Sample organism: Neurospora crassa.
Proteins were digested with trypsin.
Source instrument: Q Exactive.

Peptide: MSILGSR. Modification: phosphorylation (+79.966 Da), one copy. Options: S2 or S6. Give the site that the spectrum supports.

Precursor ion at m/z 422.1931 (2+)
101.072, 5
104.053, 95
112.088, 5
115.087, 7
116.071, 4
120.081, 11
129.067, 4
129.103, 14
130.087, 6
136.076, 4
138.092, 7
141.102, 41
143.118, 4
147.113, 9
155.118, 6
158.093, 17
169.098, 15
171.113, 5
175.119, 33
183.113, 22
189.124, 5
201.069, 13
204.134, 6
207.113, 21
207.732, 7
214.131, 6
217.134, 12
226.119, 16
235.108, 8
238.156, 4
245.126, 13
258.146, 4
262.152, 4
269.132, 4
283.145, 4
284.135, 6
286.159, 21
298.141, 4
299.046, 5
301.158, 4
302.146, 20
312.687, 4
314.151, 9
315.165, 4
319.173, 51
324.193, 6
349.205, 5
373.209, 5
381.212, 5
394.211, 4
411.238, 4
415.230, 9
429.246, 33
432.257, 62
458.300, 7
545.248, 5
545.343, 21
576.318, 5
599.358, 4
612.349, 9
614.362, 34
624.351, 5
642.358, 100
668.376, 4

The site that agrees with y3 at 319.173, y4 at 432.257 and y5 at 545.343 is S2 and not S6. The modification is on S2: MS(+79.97)ILGSR.

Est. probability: 0.99
Fragment assignments: [(104.053, "Imm-M"), (432.257, "y4"), (319.173, "y3"), (614.362, "y6-H3PO4"), (175.119, "y1"), (545.343, "y5"), (302.146, "y3-NH3"), (158.093, "y1-NH3"), (245.126, "y2-NH3"), (201.069, "b2-H3PO4"), (314.151, "b3-H3PO4"), (415.230, "y4-NH3"), (171.113, "int(LG)"), (299.046, "b2"), (373.209, "precursor-H3PO4^2"), (112.088, "Imm-R-NH3"), (262.152, "y2"), (258.146, "int(LGS)"), (143.118, "int(LG-CO)")]